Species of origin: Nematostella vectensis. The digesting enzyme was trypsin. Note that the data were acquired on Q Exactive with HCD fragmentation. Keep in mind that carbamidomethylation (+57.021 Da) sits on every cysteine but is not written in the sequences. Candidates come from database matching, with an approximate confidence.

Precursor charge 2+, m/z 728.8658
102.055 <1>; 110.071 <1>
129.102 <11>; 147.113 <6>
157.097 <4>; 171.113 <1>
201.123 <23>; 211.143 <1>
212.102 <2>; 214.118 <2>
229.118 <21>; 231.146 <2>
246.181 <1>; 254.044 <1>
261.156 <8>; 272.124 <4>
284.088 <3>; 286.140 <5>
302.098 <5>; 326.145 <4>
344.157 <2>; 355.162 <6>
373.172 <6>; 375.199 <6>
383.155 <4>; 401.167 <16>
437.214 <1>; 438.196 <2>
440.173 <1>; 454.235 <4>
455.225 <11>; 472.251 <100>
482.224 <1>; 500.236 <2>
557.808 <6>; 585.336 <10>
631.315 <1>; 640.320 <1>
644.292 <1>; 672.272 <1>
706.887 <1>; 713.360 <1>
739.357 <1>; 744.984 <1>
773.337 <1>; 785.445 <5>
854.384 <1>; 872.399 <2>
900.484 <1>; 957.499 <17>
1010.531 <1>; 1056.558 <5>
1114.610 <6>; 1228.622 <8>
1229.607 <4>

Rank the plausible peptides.
VEGDVGDSIIPNNK (prob. 0.99)

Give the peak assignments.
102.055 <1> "immonium E"; 110.071 <1> "n/a"
129.102 <11> "y1-H2O"; 147.113 <6> "y1"
157.097 <4> "VG internal"; 171.113 <1> "n/a"
201.123 <23> "a2"; 211.143 <1> "IP internal"
212.102 <2> "PN internal"; 214.118 <2> "n/a"
229.118 <21> "b2"; 231.146 <2> "n/a"
246.181 <1> "n/a"; 254.044 <1> "n/a"
261.156 <8> "y2"; 272.124 <4> "GDV internal"
284.088 <3> "EGD-H2O internal"; 286.140 <5> "b3"
302.098 <5> "EGD internal"; 326.145 <4> "PNN internal"
344.157 <2> "n/a"; 355.162 <6> "n/a"
373.172 <6> "a4"; 375.199 <6> "y3"
383.155 <4> "b4-H2O"; 401.167 <16> "b4"
437.214 <1> "n/a"; 438.196 <2> "n/a"
440.173 <1> "n/a"; 454.235 <4> "n/a"
455.225 <11> "y4-NH3"; 472.251 <100> "y4"
482.224 <1> "b5-H2O"; 500.236 <2> "b5"
557.808 <6> "n/a"; 585.336 <10> "y5"
631.315 <1> "n/a"; 640.320 <1> "n/a"
644.292 <1> "n/a"; 672.272 <1> "n/a"
706.887 <1> "n/a"; 713.360 <1> "n/a"
739.357 <1> "n/a"; 744.984 <1> "n/a"
773.337 <1> "n/a"; 785.445 <5> "y7"
854.384 <1> "b9-H2O"; 872.399 <2> "b9"
900.484 <1> "y8"; 957.499 <17> "y9"
1010.531 <1> "n/a"; 1056.558 <5> "y10"
1114.610 <6> "n/a"; 1228.622 <8> "y12"
1229.607 <4> "n/a"

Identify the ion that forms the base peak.
The m/z 472.251 peak is y4, meaning the last 4 residues (PNNK), charge 1+.

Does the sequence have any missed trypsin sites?
No site was missed.